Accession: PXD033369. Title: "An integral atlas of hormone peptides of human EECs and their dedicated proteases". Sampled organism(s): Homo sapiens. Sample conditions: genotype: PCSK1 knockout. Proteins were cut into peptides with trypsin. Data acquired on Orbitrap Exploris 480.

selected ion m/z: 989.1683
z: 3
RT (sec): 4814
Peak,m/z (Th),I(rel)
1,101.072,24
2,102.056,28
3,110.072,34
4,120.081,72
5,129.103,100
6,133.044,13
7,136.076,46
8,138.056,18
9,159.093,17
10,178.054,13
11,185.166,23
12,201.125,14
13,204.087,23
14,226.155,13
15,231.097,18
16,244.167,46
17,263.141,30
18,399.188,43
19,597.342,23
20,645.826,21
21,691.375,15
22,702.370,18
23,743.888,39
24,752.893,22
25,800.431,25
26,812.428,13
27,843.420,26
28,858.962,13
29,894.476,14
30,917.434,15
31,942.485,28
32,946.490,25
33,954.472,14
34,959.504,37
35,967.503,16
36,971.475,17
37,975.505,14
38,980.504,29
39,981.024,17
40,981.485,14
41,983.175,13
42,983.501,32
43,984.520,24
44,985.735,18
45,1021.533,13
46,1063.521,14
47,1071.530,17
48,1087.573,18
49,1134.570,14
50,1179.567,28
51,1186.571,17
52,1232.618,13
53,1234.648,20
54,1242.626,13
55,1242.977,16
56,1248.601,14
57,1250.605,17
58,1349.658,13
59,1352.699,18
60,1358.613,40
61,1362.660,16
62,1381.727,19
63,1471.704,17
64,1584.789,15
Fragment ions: 101.072 immonium Q | 102.056 immonium E | 120.081 immonium F | 129.103 y1-18 | 136.076 immonium Y | 226.155 y2-18 | 244.167 y2 | 597.342 y5 | 691.375 y11^2 | 812.428 y7 | 843.420 b7 | 942.485 b8 | 959.504 y8 | 983.175 precursor-18^3 | 983.501 precursor-17^3 | 1071.530 b9 | 1087.573 y9 | 1134.570 b19^2 | 1186.571 b10 | 1234.648 y10 | 1352.699 b23-18^2 | 1358.613 b12 | 1381.727 y11 | 1471.704 b13 | 1584.789 b14
Possible sequences:
- [Gln->pyro-Glu]-QQGRNYIVEDGDIIFFKFNTPQQPK (99%)
Monoisotopic mass: 2964.4770 Da | Bonds covered: 14 of 24 | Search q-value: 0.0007 | From protein: Obg-like ATPase 1 (OLA1, Q9NTK5) | Position in protein: 370-394 | Species: Homo sapiens | Order taken from the database: Q1-I7, G11-D12, P21-Q23, P24-K25